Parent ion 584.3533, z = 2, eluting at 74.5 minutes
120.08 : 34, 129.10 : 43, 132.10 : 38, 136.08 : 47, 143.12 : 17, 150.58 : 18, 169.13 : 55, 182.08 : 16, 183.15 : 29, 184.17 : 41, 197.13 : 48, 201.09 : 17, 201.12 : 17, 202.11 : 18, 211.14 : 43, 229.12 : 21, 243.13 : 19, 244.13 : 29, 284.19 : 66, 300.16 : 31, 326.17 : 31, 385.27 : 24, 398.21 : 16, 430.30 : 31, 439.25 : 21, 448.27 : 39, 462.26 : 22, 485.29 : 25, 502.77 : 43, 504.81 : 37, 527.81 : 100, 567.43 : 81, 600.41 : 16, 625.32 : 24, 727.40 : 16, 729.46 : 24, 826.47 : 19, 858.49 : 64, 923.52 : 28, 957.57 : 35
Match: LPVEEAVKGIL
Match probability: 99%
Mods: none
Molecular formula: C54H94N12O16
Theoretical neutral mass: 1166.6911 Da
Precursor mass error: +0.8 ppm
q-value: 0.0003
Source protein: COP9 signalosome complex subunit 8 (COPS8, Q99627)
Organism: Homo sapiens
Stretches of unproven order: A6-V7, K8-G9
Annotated peaks: 527.81 = y10++, 858.49 = y8, 211.14 = b2, 132.10 = y1, 957.57 = y9, 326.17 = int PVE, 430.30 = y4, 300.16 = int EAV, 183.15 = a2, 923.52 = b9, 625.32 = int PVEEAV, 729.46 = y7, 462.26 = b9++, 439.25 = b4, 600.41 = y6

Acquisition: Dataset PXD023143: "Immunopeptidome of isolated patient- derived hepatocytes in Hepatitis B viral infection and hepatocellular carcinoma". Sample: Homo sapiens. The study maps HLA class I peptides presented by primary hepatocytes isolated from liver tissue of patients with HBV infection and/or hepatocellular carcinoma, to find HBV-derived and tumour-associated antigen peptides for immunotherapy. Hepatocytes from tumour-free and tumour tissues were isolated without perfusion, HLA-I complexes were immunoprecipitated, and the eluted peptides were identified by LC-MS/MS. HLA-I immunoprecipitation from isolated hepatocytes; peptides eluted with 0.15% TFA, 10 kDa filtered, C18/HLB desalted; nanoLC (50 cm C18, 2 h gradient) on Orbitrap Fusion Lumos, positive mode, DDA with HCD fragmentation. The sample: extract: HLA-I bound peptides (immunoprecipitation). Keep in mind that nobody digested this sample with a protease before measuring it. Measured on Orbitrap Fusion Lumos (HCD).